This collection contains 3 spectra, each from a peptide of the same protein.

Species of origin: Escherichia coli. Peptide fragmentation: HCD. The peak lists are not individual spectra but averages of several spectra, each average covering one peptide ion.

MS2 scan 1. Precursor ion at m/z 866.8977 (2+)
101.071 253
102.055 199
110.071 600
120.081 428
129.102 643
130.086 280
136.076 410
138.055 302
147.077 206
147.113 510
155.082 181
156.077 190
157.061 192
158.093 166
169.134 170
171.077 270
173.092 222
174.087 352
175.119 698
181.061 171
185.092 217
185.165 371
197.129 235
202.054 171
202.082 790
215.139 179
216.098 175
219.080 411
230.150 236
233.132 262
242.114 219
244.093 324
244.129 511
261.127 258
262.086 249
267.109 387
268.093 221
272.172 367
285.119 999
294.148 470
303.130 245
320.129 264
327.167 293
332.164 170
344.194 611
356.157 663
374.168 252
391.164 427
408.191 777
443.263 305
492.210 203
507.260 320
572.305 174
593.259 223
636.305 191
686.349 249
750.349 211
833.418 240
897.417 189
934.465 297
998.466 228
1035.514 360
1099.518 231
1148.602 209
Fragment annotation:
y1 +K: 147.113
y2 +M[+15.9949]: 294.148
y3 +N: 408.191
y4 +V: 507.260
y5 +E: 636.305
y6 +N: 750.349
y7 +F: 897.417
y8 +T: 998.466
y9 +T: 1099.518
b2 +NS: 202.082
b3 +T: 303.130
b4 +A: 374.168
y1-H2O: 129.102
y1-NH3: 130.086
y2-CH4SO: 230.150
y3-CH4SO: 344.194
y3-NH3: 391.164
y4-CH4SO: 443.263
y5-CH4SO: 572.305
y6-CH4SO: 686.349
y7-CH4SO: 833.418
y8-CH4SO: 934.465
y9-CH4SO: 1035.514
y10-CH4SO: 1148.602
b3-H2O: 285.119
b4-H2O: 356.157
a2: 174.087
internal-TAM[+15.9949]: 320.129
internal-AM[+15.9949]L: 332.164
internal-TFNE: 492.210
imm(E): 102.055
imm(F): 120.081
Peptide: NSTAM[+15.9949]LTTFNEVNM[+15.9949]K [99%]

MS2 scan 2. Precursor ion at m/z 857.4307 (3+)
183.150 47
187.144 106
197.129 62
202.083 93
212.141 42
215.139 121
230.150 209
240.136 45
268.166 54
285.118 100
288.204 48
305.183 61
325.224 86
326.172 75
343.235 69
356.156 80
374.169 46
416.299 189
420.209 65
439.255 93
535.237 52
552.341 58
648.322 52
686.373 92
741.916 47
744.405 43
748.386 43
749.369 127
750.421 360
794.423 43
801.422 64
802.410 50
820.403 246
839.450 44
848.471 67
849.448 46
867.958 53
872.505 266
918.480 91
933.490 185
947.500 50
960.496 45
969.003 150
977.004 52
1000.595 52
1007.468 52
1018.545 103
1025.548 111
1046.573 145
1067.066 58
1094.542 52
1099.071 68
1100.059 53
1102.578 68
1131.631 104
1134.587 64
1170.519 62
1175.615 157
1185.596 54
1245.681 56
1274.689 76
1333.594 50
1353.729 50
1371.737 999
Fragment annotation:
y3 +LRK: 416.299
y7: 872.505
y8 +K: 1000.595
y9 +M: 1131.631
y10 +N: 1245.681
y13²⁺ +NEV: 794.423
y14²⁺ +F: 867.958
y15²⁺ +T: 918.480
y16²⁺ +T: 969.003
y17²⁺ +L: 1025.548
y18²⁺ +M[+15.9949]: 1099.071
y19²⁺ +A: 1134.587
b2 +NS: 202.083
b4 +TA: 374.169
y16-NH3²⁺: 960.496
y18-CH4SO²⁺: 1067.066
y19-CH4SO²⁺: 1102.578
b3-H2O: 285.118
b4-H2O: 356.156
Peptide: NSTAM[+15.9949]LTTFNEVNMKPIMDLRK [99%]

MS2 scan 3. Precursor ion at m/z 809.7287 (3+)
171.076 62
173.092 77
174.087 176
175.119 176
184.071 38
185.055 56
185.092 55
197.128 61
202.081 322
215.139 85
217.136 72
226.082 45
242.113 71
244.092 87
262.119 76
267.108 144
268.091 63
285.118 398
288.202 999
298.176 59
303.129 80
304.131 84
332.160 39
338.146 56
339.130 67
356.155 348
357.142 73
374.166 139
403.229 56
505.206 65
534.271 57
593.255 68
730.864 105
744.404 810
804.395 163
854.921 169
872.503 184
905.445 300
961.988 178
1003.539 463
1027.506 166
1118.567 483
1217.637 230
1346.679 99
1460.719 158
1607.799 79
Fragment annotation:
y1 +R: 175.119
y2 +L: 288.202
y3 +D: 403.229
y4 +M: 534.271
y6 +PI: 744.404
y7 +K: 872.503
y8 +M: 1003.539
y9 +N[+0.9840]: 1118.567
y10 +V: 1217.637
y11 +E: 1346.679
y12 +N: 1460.719
y12²⁺: 730.864
y13 +F: 1607.799
y13²⁺: 804.395
y14²⁺ +T: 854.921
y15²⁺ +T: 905.445
y16²⁺ +L: 961.988
y17²⁺ +M: 1027.506
b2 +NS: 202.081
b3 +T: 303.129
b4 +A: 374.166
b5 +M: 505.206
b2-H2O: 184.071
b2-NH3: 185.055
b3-H2O: 285.118
b4-H2O: 356.155
b4-NH3: 357.142
a2: 174.087
internal-TA: 173.092
internal-LT-H2O: 197.128
internal-LT: 215.139
internal-NE-H2O: 226.082
internal-NE: 244.092
internal-FN: 262.119
internal-TAM: 304.131
Peptide: NSTAMLTTFNEVN[+0.9840]MKPIMDLR [99%]

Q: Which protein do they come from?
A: Dihydrolipoyllysine-residue succinyltransferase component of 2-oxoglutarate dehydrogenase complex (sucB, P0AFG6).

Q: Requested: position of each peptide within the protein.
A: NSTAMLTTFNEVNMK (197-211), NSTAMLTTFNEVNMKPIMDLR (197-217), NSTAMLTTFNEVNMKPIMDLRK (197-218).

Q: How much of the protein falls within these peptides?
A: Residue count: 22 covered of 405 total (5%).